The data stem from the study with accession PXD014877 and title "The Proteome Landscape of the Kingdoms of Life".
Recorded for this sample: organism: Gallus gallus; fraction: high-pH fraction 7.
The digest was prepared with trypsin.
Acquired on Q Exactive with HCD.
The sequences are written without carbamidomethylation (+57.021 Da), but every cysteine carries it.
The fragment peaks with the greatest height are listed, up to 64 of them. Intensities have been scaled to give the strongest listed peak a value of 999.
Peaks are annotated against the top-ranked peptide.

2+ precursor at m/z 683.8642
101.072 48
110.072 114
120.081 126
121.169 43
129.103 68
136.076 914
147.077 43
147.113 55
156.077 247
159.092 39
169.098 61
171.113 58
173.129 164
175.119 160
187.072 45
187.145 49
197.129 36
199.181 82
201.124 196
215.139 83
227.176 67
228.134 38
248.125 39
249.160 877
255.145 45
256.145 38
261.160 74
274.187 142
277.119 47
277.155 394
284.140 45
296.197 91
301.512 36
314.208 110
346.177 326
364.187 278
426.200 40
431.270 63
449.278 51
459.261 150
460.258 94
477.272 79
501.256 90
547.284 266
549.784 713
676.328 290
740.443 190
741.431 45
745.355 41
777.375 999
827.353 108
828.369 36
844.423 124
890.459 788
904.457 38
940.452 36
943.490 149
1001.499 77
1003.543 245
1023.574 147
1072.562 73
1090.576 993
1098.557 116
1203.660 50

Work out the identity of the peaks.
175.119 (y1 +R); 274.187 (y2 +V); 547.284 (y5 +SGE); 676.328 (y6 +E); 777.375 (y7 +T); 890.459 (y8 +L); 1003.543 (y9 +L); 1090.576 (y10 +S); 1203.660 (y11 +L); 277.155 (b2 +YL); 364.187 (b3 +S); 477.272 (b4 +L); 1072.562 (y10-H2O); 346.177 (b3-H2O); 459.261 (b4-H2O); 249.160 (a2); 449.278 (a4); 173.129 (int. LS-CO); 187.072 (int. GE); 187.145 (int. LT-CO); 197.129 (int. LT-H2O); 199.181 (int. LL-CO); 201.124 (int. LS); 215.139 (int. LT); 227.176 (int. LL); 296.197 (int. LSL-H2O); 314.208 (int. LSL); 136.076 (Imm-Y)

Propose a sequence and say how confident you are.
YLSLLTESGEVR (confidence 99%)